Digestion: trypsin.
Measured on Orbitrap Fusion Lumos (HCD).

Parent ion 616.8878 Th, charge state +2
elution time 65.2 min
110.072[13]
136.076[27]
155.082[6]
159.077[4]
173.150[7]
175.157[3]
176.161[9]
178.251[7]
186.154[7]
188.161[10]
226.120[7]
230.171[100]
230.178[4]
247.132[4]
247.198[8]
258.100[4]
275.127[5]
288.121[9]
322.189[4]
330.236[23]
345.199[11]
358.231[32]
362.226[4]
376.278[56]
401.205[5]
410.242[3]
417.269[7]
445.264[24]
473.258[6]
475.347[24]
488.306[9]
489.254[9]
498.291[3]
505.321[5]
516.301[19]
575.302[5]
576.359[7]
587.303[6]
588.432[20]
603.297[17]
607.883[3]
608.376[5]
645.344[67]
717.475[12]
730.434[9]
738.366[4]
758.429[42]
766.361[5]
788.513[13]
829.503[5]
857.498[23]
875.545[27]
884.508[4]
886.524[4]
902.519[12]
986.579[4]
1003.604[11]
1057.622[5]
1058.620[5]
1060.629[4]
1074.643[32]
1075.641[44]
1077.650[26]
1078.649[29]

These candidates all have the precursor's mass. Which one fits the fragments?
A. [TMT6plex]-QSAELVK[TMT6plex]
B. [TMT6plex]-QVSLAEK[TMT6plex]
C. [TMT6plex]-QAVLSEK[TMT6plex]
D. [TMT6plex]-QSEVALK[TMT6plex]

Answer: A, [TMT6plex]-QSAELVK[TMT6plex]. The number of matched b and y ions is 12 for A, 6 for B, 5 for C and 7 for D.

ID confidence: 99%
Peak labels:
- internal-SA, 159.077
- tag ion, 230.171
- internal-SAE, 288.121
- a1, 330.236
- b1, 358.231
- y1, 376.278
- internal-SAEL, 401.205
- a2, 417.269
- b2, 445.264
- y2, 475.347
- a3, 488.306
- b3-H2O, 498.291
- b3, 516.301
- y3, 588.432
- p-H2O++, 607.883
- p-NH3++, 608.376
- b4, 645.344
- y4, 717.475
- a5, 730.434
- b5, 758.429
- y5, 788.513
- a6, 829.503
- b6, 857.498
- y6, 875.545